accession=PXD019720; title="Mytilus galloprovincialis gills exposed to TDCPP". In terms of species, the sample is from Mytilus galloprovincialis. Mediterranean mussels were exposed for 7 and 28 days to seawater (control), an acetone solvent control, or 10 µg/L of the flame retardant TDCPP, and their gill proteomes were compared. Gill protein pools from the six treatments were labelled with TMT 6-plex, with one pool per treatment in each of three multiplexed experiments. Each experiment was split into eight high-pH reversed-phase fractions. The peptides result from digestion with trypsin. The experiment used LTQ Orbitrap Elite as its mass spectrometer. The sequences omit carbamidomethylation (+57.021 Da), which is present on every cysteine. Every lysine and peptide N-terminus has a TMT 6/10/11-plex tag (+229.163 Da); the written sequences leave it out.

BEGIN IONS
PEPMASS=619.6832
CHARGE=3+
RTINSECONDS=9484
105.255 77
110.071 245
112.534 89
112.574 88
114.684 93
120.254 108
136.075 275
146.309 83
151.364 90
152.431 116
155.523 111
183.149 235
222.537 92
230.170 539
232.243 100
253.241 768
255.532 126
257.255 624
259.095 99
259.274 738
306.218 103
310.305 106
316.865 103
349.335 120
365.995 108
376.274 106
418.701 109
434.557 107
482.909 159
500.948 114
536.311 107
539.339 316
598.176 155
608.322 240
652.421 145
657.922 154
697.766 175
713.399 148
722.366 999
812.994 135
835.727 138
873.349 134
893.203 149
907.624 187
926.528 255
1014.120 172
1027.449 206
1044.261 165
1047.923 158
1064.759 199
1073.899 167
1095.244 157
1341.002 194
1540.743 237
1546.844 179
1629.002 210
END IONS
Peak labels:
Y immonium	136.075
tag ion	230.170
y1	376.274
y2	539.339
b3	608.322
y3	652.421
b4	722.366
Peptide: NTYNPICIIYK (98%)
Mods: only the fixed ones
Molecular formula: C80[13C]8H139N17[15N]2O22S
Calculated mass: 1856.0272 Da
Precursor error: +0.3 ppm
Cleavages seen: 5 of 10
Source protein: Uncharacterized protein (MGAL_10B080421, A0A8B6HF91)
Location: 93-103
Order not shown by the fragments: N1-Y3, P5-I8